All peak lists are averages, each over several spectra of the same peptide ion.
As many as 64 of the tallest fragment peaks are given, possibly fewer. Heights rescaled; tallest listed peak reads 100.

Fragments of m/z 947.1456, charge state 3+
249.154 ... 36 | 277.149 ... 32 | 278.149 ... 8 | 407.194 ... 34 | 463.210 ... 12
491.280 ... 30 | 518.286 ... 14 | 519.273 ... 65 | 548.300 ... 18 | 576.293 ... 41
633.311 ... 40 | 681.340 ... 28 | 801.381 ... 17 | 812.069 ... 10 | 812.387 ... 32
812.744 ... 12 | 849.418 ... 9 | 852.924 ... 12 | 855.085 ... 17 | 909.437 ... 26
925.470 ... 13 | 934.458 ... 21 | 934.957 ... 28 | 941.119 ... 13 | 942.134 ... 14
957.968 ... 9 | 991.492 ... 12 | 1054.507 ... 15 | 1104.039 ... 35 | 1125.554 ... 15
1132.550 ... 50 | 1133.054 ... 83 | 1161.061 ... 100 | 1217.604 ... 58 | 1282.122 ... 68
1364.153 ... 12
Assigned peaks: 249.154 a2 | 277.149 b2 | 278.149 b2 iso1 | 463.210 int YELG | 491.280 a4 | 518.286 y4 | 519.273 b4 | 548.300 a5 | 576.293 b5 | 633.311 b6 | 681.340 y5 | 801.381 b14²⁺ | 812.069 y21³⁺ | 812.387 y6 | 852.924 y14²⁺ | 855.085 y22³⁺ | 909.437 y23³⁺ | 925.470 y7 | 934.458 y15²⁺ | 934.957 y15²⁺ iso1 | 941.119 precursor-H2O³⁺ | 957.968 b17²⁺ | 1054.507 y8 | 1104.039 y18²⁺ | 1125.554 y9 | 1132.550 y19²⁺ | 1133.054 y19²⁺ iso1 | 1161.061 y20²⁺ | 1217.604 y21²⁺ | 1282.122 y22²⁺
Possible sequences: {"IYELGGPEIYTVHELAELMYETIR": "99%"}
Modifications: none
Monoisotopic mass: 2838.4150 Da
Matched intensity: 91%
Cleavages seen: 15 of 23
Order taken from the database: P7-I9, T11-E14, E21-R24

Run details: The sample was obtained from Zea mays. The fragments were produced by CID.